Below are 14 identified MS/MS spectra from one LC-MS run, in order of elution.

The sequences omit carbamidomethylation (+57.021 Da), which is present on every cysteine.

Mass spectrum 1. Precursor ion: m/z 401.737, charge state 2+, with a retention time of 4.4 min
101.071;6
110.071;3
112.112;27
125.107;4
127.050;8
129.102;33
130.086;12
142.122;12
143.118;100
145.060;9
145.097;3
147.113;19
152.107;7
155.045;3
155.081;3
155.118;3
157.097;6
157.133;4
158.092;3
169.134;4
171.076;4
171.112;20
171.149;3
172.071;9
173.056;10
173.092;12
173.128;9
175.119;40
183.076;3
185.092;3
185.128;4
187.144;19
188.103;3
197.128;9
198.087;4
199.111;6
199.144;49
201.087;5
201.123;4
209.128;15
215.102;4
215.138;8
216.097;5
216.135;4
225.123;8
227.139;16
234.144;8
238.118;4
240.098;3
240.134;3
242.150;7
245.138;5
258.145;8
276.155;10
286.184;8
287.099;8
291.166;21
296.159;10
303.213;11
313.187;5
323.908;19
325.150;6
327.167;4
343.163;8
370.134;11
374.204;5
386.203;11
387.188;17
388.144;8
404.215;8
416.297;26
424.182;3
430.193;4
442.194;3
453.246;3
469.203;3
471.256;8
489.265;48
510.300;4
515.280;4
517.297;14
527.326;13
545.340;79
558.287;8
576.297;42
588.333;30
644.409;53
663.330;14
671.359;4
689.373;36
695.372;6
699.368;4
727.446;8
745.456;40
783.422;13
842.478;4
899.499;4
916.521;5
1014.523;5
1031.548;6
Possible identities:
  LTALQEK	99%
Peak identities: 101.071 -> Q immonium, 129.102 -> y1-H2O, 130.086 -> y1-NH3, 147.113 -> y1, 187.144 -> a2, 197.128 -> b2-H2O, 215.138 -> b2, 258.145 -> y2-H2O, 276.155 -> y2, 386.203 -> y3-H2O, 387.188 -> y3-NH3, 404.215 -> y3, 517.297 -> y4, 588.333 -> y5, 689.373 -> y6

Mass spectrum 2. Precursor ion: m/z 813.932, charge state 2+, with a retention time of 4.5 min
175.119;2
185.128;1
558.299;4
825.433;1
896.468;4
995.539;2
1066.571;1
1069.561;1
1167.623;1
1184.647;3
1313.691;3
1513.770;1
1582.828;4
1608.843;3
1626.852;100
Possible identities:
  IAEETAVAQRPGGATR	90%
Peak identities: 175.119 -> y1, 185.128 -> b2, 558.299 -> y6, 825.433 -> y8-NH3, 896.468 -> y9-NH3, 995.539 -> y10-NH3, 1066.571 -> y11-NH3, 1069.561 -> b10, 1167.623 -> y12-NH3, 1184.647 -> y12, 1313.691 -> y13, 1513.770 -> y15, 1626.852 -> precursor

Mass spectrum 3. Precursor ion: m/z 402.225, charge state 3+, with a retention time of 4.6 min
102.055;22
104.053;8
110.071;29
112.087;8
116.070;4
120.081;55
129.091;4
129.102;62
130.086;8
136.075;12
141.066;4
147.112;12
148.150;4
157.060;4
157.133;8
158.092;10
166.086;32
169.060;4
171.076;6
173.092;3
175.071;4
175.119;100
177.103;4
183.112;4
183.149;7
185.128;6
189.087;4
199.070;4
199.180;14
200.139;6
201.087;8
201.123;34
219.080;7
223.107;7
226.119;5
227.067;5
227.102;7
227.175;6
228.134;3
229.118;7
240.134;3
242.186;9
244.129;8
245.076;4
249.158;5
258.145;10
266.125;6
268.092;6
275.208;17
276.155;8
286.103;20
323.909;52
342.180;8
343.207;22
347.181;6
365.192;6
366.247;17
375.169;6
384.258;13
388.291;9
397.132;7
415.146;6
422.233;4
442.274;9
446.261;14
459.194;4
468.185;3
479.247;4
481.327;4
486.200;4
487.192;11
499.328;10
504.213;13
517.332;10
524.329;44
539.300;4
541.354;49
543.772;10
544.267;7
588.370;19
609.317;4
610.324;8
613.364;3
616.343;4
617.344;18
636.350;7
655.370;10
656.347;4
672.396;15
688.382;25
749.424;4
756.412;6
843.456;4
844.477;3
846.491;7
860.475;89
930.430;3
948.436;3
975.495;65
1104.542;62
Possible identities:
  KDMEIAELKK	90%
Peak identities: 102.055 -> E immonium, 104.053 -> M immonium, 129.102 -> y1-H2O, 130.086 -> y1-NH3, 147.112 -> y1, 226.119 -> b2-H2O, 227.102 -> b2-NH3, 244.129 -> b2, 275.208 -> y2, 375.169 -> b3, 388.291 -> y3, 486.200 -> b4-H2O, 499.328 -> y4-H2O, 504.213 -> b4, 517.332 -> y4, 588.370 -> y5

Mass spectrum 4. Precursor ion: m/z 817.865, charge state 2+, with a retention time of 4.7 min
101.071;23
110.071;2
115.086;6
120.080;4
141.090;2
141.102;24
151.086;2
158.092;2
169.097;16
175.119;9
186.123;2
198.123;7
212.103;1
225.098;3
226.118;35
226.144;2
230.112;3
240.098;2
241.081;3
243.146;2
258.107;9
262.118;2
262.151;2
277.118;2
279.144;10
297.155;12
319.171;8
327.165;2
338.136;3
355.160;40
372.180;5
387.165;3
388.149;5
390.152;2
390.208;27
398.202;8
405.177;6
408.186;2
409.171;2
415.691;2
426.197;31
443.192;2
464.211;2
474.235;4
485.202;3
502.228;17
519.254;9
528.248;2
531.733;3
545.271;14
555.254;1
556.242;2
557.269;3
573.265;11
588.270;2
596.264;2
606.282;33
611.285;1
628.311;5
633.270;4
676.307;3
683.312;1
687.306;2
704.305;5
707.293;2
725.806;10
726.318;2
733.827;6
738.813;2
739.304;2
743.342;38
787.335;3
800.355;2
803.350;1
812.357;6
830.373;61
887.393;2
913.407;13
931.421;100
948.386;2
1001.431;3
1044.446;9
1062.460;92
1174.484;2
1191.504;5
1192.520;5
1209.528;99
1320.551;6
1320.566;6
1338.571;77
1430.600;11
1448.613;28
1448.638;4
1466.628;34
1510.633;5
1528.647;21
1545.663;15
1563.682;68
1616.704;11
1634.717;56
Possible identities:
  APQEFMTSHSEAGSR	99%
Peak identities: 101.071 -> Q immonium, 110.071 -> H immonium, 120.080 -> F immonium, 141.102 -> a2, 151.086 -> b2-H2O, 158.092 -> y1-NH3, 169.097 -> b2, 175.119 -> y1, 198.123 -> internal PQ-CO, 225.098 -> internal SH, 226.118 -> internal PQ, 230.112 -> internal QE-CO, 240.098 -> internal QE-H2O, 258.107 -> internal QE, 262.151 -> y2, 277.118 -> internal EF, 279.144 -> b3-H2O, 297.155 -> b3, 319.171 -> y3, 355.160 -> internal PQE, 387.165 -> internal QEF-H2O, 390.208 -> y4, 398.202 -> a4, 405.177 -> internal QEF, 408.186 -> b4-H2O, 409.171 -> b4-NH3, 415.691 -> y8^2, 426.197 -> b4, 502.228 -> y5-NH3, 519.254 -> y5, 531.733 -> y10^2, 545.271 -> a5, 555.254 -> b5-H2O, 556.242 -> b5-NH3, 573.265 -> b5, 588.270 -> y6-H2O, 596.264 -> y11-H2O^2, 606.282 -> y6, 633.270 -> internal PQEFM, 676.307 -> a6, 704.305 -> b6, 726.318 -> y7-NH3, 743.342 -> y7, 787.335 -> b7-H2O, 812.357 -> y8-H2O, 830.373 -> y8, 913.407 -> y9-H2O, 931.421 -> y9, 1044.446 -> y10-H2O, 1062.460 -> y10, 1209.528 -> y11, 1320.566 -> y12-H2O, 1338.571 -> y12, 1448.613 -> y13-H2O, 1466.628 -> y13, 1545.663 -> y14-H2O, 1563.682 -> y14, 1634.717 -> precursor

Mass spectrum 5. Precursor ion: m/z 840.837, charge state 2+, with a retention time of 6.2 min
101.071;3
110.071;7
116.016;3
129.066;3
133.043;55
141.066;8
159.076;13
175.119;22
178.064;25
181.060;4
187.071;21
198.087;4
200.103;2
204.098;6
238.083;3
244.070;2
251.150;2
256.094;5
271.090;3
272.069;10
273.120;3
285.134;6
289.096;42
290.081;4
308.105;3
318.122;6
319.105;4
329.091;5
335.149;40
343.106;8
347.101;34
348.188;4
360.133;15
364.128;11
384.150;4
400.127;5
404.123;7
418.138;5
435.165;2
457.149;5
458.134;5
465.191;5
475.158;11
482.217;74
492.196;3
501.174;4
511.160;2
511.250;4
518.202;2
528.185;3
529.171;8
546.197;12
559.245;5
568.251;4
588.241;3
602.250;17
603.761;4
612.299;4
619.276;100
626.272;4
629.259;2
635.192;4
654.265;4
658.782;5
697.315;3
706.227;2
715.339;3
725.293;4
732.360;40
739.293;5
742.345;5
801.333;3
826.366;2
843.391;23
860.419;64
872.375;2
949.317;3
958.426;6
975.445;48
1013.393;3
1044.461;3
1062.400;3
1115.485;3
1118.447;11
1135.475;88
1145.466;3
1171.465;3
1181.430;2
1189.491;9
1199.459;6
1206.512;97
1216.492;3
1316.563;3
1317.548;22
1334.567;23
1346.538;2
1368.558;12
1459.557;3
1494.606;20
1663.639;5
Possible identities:
  GECQACDQLHFCR	99%
Peak identities: 101.071 -> Q immonium, 110.071 -> H immonium, 133.043 -> C(cam) immonium, 159.076 -> a2, 175.119 -> y1, 187.071 -> b2, 200.103 -> internal QA, 251.150 -> internal LH, 272.069 -> internal EC-H2O, 285.134 -> internal HF, 289.096 -> internal CQ, 290.081 -> internal EC, 308.105 -> internal FC, 318.122 -> y2-NH3, 319.105 -> a3, 329.091 -> b3-H2O, 335.149 -> y2, 347.101 -> b3, 360.133 -> internal CQA, 400.127 -> internal ECQ-H2O, 404.123 -> internal CDQ, 418.138 -> internal ECQ, 457.149 -> b4-H2O, 458.134 -> b4-NH3, 465.191 -> y3-NH3, 475.158 -> b4, 482.217 -> y3, 518.202 -> a5, 528.185 -> b5-H2O, 529.171 -> b5-NH3, 546.197 -> b5, 602.250 -> y4-NH3, 603.761 -> y9^2, 619.276 -> y4, 658.782 -> y10-H2O^2, 706.227 -> b6, 715.339 -> y5-NH3, 732.360 -> y5, 739.293 -> y11-NH3^2, 843.391 -> y6-NH3, 860.419 -> y6, 949.317 -> b8, 958.426 -> y7-NH3, 975.445 -> y7, 1062.400 -> b9, 1118.447 -> y8-NH3, 1135.475 -> y8, 1171.465 -> a10, 1189.491 -> y9-NH3, 1199.459 -> b10, 1206.512 -> y9, 1316.563 -> y10-H2O, 1317.548 -> y10-NH3, 1334.567 -> y10, 1494.606 -> y11

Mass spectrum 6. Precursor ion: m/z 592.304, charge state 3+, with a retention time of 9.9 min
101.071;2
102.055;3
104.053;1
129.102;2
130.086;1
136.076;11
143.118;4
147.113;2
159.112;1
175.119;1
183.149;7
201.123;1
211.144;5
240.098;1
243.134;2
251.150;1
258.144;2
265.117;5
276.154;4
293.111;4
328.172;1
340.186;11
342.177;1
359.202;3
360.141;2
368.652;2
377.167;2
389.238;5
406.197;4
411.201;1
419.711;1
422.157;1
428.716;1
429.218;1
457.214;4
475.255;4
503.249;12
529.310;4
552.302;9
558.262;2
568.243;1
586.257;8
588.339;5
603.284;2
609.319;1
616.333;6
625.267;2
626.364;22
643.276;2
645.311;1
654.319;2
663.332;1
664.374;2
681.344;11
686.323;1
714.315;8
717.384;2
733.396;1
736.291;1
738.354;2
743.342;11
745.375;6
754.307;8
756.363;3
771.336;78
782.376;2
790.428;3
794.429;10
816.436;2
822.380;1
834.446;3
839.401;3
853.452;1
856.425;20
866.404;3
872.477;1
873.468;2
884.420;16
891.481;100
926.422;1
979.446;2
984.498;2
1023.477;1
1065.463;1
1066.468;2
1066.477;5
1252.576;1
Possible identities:
  GRNEEQGIPLEYLEK	99%
Peak identities: 101.071 -> Q immonium, 102.055 -> E immonium, 129.102 -> y1-H2O, 130.086 -> y1-NH3, 136.076 -> Y immonium, 147.113 -> y1, 183.149 -> internal IP-CO, 211.144 -> internal IP, 243.134 -> internal LE, 258.144 -> y2-H2O, 265.117 -> internal EY-CO, 276.154 -> y2, 293.111 -> internal EY, 328.172 -> b3, 340.186 -> internal PLE, 377.167 -> b7-H2O^2, 389.238 -> y3, 406.197 -> internal LEY, 429.218 -> a4, 457.214 -> b4, 503.249 -> internal PLEY, 552.302 -> y4, 558.262 -> a5, 568.243 -> b5-H2O, 586.257 -> b5, 616.333 -> internal PLEYL, 663.332 -> y5-H2O, 681.344 -> y5, 686.323 -> a6, 714.315 -> b6, 743.342 -> a7, 745.375 -> internal PLEYLE, 754.307 -> b7-NH3, 771.336 -> b7, 794.429 -> y6, 856.425 -> a8, 866.404 -> b8-H2O, 873.468 -> y7-H2O, 884.420 -> b8, 891.481 -> y7

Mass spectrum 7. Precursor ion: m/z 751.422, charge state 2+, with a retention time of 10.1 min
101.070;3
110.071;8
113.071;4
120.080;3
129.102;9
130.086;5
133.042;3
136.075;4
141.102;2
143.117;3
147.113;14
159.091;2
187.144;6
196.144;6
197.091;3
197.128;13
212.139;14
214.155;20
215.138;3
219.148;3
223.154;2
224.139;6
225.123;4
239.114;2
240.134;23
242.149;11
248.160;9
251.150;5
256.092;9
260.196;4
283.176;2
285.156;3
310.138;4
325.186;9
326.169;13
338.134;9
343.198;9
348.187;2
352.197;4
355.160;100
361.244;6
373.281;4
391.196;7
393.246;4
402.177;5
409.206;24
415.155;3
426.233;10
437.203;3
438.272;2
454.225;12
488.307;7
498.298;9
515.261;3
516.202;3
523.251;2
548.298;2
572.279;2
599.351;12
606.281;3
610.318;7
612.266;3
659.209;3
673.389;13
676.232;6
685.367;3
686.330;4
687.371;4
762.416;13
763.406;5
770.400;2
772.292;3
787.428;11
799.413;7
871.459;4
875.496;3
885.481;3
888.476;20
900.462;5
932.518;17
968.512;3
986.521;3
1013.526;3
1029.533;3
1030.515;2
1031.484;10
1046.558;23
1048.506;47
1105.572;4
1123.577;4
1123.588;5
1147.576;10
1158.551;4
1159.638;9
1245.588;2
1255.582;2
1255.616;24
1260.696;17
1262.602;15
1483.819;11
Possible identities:
  QLTLNGIYTHITK	99%
Peak identities: 101.070 -> a1, 110.071 -> H immonium, 129.102 -> y1-H2O, 130.086 -> y1-NH3, 136.075 -> Y immonium, 147.113 -> y1, 214.155 -> a2, 224.139 -> b2-H2O, 225.123 -> b2-NH3, 242.149 -> b2, 248.160 -> y2, 285.156 -> internal LNG, 325.186 -> b3-H2O, 326.169 -> b3-NH3, 343.198 -> b3, 352.197 -> internal THI, 361.244 -> y3, 402.177 -> internal YTH, 438.272 -> b4-H2O, 498.298 -> y4, 515.261 -> internal IYTH, 599.351 -> y5, 610.318 -> b6-NH3, 762.416 -> y6, 875.496 -> y7, 885.481 -> b8-H2O, 932.518 -> y8, 986.521 -> b9-H2O, 1029.533 -> y9-NH3, 1046.558 -> y9, 1123.588 -> b10-H2O, 1159.638 -> y10, 1260.696 -> y11

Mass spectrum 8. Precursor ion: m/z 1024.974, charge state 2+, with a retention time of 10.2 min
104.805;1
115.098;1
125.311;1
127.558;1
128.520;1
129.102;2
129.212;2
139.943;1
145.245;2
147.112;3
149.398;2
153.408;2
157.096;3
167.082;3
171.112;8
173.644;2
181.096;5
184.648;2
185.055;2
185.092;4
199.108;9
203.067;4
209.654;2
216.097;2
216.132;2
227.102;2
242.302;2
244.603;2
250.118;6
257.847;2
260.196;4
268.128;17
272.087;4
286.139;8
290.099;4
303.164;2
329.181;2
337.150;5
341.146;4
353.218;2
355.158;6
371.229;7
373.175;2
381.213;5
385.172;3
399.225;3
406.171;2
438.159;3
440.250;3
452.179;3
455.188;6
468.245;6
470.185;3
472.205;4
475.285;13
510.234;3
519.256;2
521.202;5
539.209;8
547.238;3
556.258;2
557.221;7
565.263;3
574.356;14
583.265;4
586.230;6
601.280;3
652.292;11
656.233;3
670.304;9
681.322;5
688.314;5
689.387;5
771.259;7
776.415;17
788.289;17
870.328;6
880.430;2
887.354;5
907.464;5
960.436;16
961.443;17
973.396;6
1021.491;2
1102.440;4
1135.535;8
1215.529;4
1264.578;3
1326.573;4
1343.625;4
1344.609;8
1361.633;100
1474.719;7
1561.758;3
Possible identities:
  SDSPTSLPENNMSDVSQLK	99%
Peak identities: 129.102 -> y1-H2O, 147.112 -> y1, 157.096 -> internal SP-CO, 167.082 -> internal SP-H2O, 171.112 -> internal PT-CO, 181.096 -> internal PT-H2O, 185.055 -> b2-H2O, 185.092 -> internal SP, 199.108 -> internal PT, 203.067 -> b2, 216.097 -> internal SQ, 227.102 -> internal PE, 260.196 -> y2, 268.128 -> internal SPT-H2O, 272.087 -> b3-H2O, 286.139 -> internal SPT, 290.099 -> b3, 329.181 -> internal SQL, 341.146 -> internal PEN, 371.229 -> y3-NH3, 399.225 -> internal PTSL, 455.188 -> internal PENN, 470.185 -> b5-H2O, 475.285 -> y4, 557.221 -> b6-H2O, 574.356 -> y5, 586.230 -> internal PENNM, 670.304 -> b7-H2O, 681.322 -> y12^2, 688.314 -> b7, 689.387 -> y6, 776.415 -> y7, 880.430 -> y16^2, 907.464 -> y8, 1021.491 -> y9, 1135.535 -> y10, 1264.578 -> y11, 1343.625 -> y12-H2O, 1344.609 -> y12-NH3, 1361.633 -> y12, 1474.719 -> y13, 1561.758 -> y14

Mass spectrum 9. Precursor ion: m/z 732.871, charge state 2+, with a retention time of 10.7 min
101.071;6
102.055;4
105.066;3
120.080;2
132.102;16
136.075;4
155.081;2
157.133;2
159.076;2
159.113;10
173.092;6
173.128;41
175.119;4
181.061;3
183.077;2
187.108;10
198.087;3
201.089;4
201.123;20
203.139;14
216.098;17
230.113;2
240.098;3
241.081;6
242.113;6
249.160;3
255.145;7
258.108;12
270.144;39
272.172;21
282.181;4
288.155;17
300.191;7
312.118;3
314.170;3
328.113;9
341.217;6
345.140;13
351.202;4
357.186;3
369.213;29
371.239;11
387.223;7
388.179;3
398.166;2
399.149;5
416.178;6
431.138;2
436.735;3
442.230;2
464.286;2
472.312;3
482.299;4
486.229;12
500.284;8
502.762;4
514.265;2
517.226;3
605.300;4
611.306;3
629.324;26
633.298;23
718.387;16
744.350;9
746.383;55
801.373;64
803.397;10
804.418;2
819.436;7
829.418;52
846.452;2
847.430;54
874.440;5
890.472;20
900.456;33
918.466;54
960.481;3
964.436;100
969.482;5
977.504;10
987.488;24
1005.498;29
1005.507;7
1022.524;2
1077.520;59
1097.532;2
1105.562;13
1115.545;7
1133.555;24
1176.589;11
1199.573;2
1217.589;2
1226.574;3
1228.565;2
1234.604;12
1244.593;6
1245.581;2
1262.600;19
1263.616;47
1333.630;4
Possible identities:
  RAEEFLTASQEAL	99%
Peak identities: 101.071 -> Q immonium, 102.055 -> E immonium, 120.080 -> F immonium, 132.102 -> y1, 203.139 -> y2, 314.170 -> y3-H2O, 345.140 -> internal SQE, 357.186 -> b3, 388.179 -> internal TASQ, 416.178 -> internal ASQE, 442.230 -> y4-H2O, 486.229 -> b4, 605.300 -> a5, 633.298 -> b5, 718.387 -> a6, 746.383 -> b6, 819.436 -> a7, 829.418 -> b7-H2O, 847.430 -> b7, 890.472 -> a8, 900.456 -> b8-H2O, 918.466 -> b8, 977.504 -> a9, 987.488 -> b9-H2O, 1005.498 -> b9, 1105.562 -> a10, 1115.545 -> b10-H2O, 1133.555 -> b10, 1234.604 -> a11, 1244.593 -> b11-H2O, 1245.581 -> b11-NH3, 1262.600 -> b11, 1333.630 -> b12

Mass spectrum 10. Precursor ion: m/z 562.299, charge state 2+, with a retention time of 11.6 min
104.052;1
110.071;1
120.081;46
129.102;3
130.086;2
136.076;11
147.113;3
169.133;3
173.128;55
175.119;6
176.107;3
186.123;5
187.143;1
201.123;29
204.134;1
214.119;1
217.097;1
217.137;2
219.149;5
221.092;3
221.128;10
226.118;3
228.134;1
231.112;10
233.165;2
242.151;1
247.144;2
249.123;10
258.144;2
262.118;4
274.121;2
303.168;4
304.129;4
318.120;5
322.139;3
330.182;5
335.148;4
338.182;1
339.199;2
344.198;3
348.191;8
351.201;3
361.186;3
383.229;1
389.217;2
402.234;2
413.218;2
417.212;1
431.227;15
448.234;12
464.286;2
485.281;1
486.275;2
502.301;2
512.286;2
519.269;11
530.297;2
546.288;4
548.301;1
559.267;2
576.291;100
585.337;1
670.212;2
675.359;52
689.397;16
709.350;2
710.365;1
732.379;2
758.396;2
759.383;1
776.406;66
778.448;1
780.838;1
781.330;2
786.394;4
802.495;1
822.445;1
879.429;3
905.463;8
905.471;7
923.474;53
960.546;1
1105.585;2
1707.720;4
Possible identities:
  SLFTVGALCR	99%
Peak identities: 120.081 -> F immonium, 173.128 -> a2, 175.119 -> y1, 201.123 -> b2, 221.128 -> internal FT-CO, 228.134 -> internal VGA, 231.112 -> internal FT-H2O, 242.151 -> internal GAL, 249.123 -> internal FT, 258.144 -> internal TVG, 274.121 -> internal LC, 318.120 -> y2-NH3, 330.182 -> b3-H2O, 335.148 -> y2, 338.182 -> y6^2, 348.191 -> b3, 431.227 -> b4-H2O, 448.234 -> y3, 519.269 -> y4, 530.297 -> b5-H2O, 548.301 -> b5, 559.267 -> y5-NH3, 576.291 -> y5, 675.359 -> y6, 758.396 -> y7-H2O, 759.383 -> y7-NH3, 776.406 -> y7, 905.463 -> y8-H2O, 923.474 -> y8

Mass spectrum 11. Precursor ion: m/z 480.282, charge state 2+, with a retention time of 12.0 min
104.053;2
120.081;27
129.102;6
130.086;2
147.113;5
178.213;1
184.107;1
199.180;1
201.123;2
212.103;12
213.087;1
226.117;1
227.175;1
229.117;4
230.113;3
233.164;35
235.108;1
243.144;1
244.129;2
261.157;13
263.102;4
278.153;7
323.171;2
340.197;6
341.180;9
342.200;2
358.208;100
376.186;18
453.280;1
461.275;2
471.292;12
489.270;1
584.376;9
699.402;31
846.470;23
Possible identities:
  IFDLLPNK	99%
Peak identities: 120.081 -> F immonium, 129.102 -> y1-H2O, 130.086 -> y1-NH3, 147.113 -> y1, 184.107 -> internal PN-CO, 199.180 -> internal LL-CO, 201.123 -> internal DL-CO, 212.103 -> internal PN, 227.175 -> internal LL, 229.117 -> internal DL, 233.164 -> a2, 235.108 -> internal FD-CO, 243.144 -> y2-H2O, 244.129 -> y2-NH3, 261.157 -> b2, 263.102 -> internal FD, 340.197 -> y3-H2O, 341.180 -> y3-NH3, 342.200 -> internal DLL, 358.208 -> y3, 376.186 -> b3, 453.280 -> y4-H2O, 461.275 -> a4, 471.292 -> y4, 489.270 -> b4, 584.376 -> y5, 699.402 -> b6, 846.470 -> y7

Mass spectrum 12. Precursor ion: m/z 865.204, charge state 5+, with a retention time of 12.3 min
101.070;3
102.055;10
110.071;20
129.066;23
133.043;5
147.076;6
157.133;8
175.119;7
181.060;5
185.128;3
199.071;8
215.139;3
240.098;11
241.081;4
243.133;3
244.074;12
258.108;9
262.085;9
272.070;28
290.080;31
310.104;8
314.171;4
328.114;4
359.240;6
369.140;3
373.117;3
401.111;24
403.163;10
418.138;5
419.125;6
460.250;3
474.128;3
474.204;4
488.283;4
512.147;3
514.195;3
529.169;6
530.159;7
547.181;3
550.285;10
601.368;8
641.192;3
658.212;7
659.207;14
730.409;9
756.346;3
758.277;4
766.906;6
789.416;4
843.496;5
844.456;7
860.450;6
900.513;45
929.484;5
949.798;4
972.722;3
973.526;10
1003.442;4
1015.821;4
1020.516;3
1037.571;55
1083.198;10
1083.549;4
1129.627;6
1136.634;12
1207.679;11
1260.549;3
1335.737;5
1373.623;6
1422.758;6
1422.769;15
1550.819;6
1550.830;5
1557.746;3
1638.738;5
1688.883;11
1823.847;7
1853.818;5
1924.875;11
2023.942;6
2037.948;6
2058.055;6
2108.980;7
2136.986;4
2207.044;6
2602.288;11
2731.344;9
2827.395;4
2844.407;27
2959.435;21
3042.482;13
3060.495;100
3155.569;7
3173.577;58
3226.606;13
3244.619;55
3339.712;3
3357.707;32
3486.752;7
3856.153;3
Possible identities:
  ECEQECELAITDLESGREDEAGLHQSQAVHGLELEALR	99%
Peak identities: 101.070 -> Q immonium, 102.055 -> a1, 110.071 -> H immonium, 129.066 -> internal AG, 133.043 -> C(cam) immonium, 157.133 -> internal LA-CO, 175.119 -> y1, 185.128 -> internal LA, 215.139 -> internal IT, 240.098 -> internal EQ-H2O, 243.133 -> internal EL, 258.108 -> internal EQ, 262.085 -> a2, 272.070 -> b2-H2O, 290.080 -> b2, 314.171 -> internal ELA, 359.240 -> y3, 401.111 -> b3-H2O, 403.163 -> internal CEL, 418.138 -> internal CEQ, 419.125 -> b3, 474.204 -> internal CELA, 488.283 -> y4, 529.169 -> b4-H2O, 530.159 -> b4-NH3, 547.181 -> b4, 601.368 -> y5, 658.212 -> b5-H2O, 730.409 -> y6, 766.906 -> y14-H2O^2, 843.496 -> y7, 844.456 -> y15^2, 900.513 -> y8, 1037.571 -> y9, 1136.634 -> y10, 1207.679 -> y11, 1335.737 -> y12, 1422.769 -> y13, 1550.830 -> y14, 2058.055 -> y19, 2602.288 -> y24, 2731.344 -> y25, 2827.395 -> y26-NH3, 2844.407 -> y26, 2959.435 -> y27, 3042.482 -> y28-H2O, 3060.495 -> y28, 3155.569 -> y29-H2O, 3173.577 -> y29, 3226.606 -> y30-H2O, 3244.619 -> y30, 3339.712 -> y31-H2O, 3357.707 -> y31, 3486.752 -> y32

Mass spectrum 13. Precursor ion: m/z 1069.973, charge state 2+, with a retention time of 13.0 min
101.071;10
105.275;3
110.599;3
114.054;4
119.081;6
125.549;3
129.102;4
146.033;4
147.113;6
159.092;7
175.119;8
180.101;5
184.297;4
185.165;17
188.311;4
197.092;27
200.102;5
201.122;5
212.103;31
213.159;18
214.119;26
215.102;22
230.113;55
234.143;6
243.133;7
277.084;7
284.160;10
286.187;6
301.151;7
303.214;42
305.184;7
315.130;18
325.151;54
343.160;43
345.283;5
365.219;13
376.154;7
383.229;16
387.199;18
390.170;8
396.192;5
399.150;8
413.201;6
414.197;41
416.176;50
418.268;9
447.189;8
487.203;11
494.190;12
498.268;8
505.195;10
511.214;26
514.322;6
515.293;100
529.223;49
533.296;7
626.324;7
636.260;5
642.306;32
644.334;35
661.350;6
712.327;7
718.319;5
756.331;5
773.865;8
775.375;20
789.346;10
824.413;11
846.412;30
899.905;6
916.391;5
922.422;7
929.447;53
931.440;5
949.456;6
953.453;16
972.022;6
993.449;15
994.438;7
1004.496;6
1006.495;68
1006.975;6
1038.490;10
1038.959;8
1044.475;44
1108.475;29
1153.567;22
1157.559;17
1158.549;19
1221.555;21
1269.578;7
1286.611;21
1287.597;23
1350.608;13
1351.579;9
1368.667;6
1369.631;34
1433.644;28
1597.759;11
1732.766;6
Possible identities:
  (ac)-ATQADLM(ox)ELDM(ox)AMEPDRK	99%
Peak identities: 101.071 -> Q immonium, 114.054 -> b1, 129.102 -> y1-H2O, 147.113 -> y1, 197.092 -> b2-H2O, 215.102 -> b2, 286.187 -> y2-NH3, 301.151 -> internal TQA, 303.214 -> y2, 315.130 -> internal QAD, 325.151 -> b3-H2O, 343.160 -> b3, 376.154 -> internal DLM(ox), 390.170 -> internal LM(ox)E, 414.197 -> b4, 416.176 -> internal TQAD, 447.189 -> internal ADLM(ox), 498.268 -> y4-NH3, 505.195 -> internal DLM(ox)E, 511.214 -> b5-H2O, 515.293 -> y4, 529.223 -> b5, 626.324 -> y5-H2O, 642.306 -> b6, 644.334 -> y5, 775.375 -> y6, 789.346 -> b7, 846.412 -> y7, 929.447 -> y8-CH4SO, 993.449 -> y8, 1044.475 -> y9-CH4SO, 1108.475 -> y9, 1157.559 -> y10-CH4SO, 1221.555 -> y10, 1350.608 -> y11, 1433.644 -> y12-CH4SO

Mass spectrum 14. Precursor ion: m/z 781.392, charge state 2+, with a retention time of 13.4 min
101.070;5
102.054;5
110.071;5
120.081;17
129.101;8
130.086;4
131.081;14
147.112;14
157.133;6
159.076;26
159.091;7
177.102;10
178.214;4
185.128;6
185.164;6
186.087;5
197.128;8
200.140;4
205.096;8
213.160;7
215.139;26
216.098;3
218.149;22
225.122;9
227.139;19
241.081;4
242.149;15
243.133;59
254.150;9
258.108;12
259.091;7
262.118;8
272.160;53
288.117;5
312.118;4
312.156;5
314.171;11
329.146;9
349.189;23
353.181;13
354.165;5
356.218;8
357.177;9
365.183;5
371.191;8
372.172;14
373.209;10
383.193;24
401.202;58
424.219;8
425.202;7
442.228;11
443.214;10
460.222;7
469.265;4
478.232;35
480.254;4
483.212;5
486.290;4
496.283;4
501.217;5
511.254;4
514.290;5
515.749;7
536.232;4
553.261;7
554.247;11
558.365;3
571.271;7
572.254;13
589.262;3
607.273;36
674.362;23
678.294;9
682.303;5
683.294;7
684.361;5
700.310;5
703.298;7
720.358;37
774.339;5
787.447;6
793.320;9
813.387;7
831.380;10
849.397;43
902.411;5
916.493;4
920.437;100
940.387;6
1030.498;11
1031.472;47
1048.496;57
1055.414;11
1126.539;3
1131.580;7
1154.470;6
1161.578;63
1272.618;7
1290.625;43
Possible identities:
  SAIELQAELEEMAK	99%
Peak identities: 101.070 -> Q immonium, 102.054 -> E immonium, 129.101 -> y1-H2O, 130.086 -> y1-NH3, 131.081 -> a2, 147.112 -> y1, 157.133 -> internal AI-CO, 159.076 -> b2, 185.128 -> internal AI, 200.140 -> y2-H2O, 215.139 -> internal IE-CO, 218.149 -> y2, 225.122 -> internal IE-H2O, 241.081 -> internal EE-H2O, 242.149 -> internal LQ, 243.133 -> internal IE, 254.150 -> b3-H2O, 259.091 -> internal EE, 272.160 -> b3, 314.171 -> internal AIE, 329.146 -> internal QAE, 349.189 -> y3, 353.181 -> internal ELQ-H2O, 354.165 -> internal ELE-H2O, 356.218 -> internal IEL, 371.191 -> internal ELQ, 372.172 -> internal ELE, 373.209 -> a4, 383.193 -> b4-H2O, 401.202 -> b4, 425.202 -> y7^2, 442.228 -> internal ELQA, 443.214 -> internal AELE, 460.222 -> y4-H2O, 478.232 -> y4, 486.290 -> a5, 501.217 -> internal ELEE, 514.290 -> b5, 515.749 -> y9-H2O^2, 589.262 -> y5-H2O, 607.273 -> y5, 720.358 -> y6, 849.397 -> y7, 920.437 -> y8, 1031.472 -> y9-NH3, 1048.496 -> y9, 1161.578 -> y10, 1272.618 -> y11-H2O, 1290.625 -> y11

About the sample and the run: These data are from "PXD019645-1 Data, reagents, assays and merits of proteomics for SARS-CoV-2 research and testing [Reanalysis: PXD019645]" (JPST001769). Digestion: trypsin. The experiment used Orbitrap Fusion Lumos as its mass spectrometer.